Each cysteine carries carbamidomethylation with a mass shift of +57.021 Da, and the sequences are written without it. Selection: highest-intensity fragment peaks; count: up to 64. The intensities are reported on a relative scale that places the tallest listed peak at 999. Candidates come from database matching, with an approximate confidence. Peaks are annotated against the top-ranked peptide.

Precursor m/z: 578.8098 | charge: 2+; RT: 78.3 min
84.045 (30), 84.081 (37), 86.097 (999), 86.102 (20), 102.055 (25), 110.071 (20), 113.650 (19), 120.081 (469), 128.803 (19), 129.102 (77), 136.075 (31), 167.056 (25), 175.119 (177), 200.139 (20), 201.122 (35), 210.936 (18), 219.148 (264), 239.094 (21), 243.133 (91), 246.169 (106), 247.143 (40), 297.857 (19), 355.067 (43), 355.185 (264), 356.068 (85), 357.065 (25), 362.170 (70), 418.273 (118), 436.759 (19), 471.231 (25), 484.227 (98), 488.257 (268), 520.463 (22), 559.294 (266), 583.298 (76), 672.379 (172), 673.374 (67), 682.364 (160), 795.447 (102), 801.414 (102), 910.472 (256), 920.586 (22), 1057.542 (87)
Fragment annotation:
m/z 86.097: imm. L/I
m/z 120.081: imm. F
m/z 175.119: y1
m/z 219.148: a2
m/z 247.143: b2
m/z 362.170: b3
m/z 583.298: y4
m/z 682.364: y5
m/z 795.447: y6
m/z 910.472: y7
m/z 1057.542: y8
Candidate sequences:
1. VFDIVNFFR (confidence 99%)
Calculated monoisotopic mass: 1155.6077 Da | Matched intensity: 55% | Backbone bonds with an ion: 6 of 8 | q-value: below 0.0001 | Organism: Phaeodactylum tricornutum | Observed mass: 1155.605 Da | Order not fixed by the main ion series: N6-F8

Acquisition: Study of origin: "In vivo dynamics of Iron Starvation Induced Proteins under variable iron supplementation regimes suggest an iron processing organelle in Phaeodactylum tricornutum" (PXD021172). Biological source: Phaeodactylum tricornutum. Conditions of this sample: material: cells. Enzyme used for proteolysis: trypsin. Which instrument? Q Exactive Plus.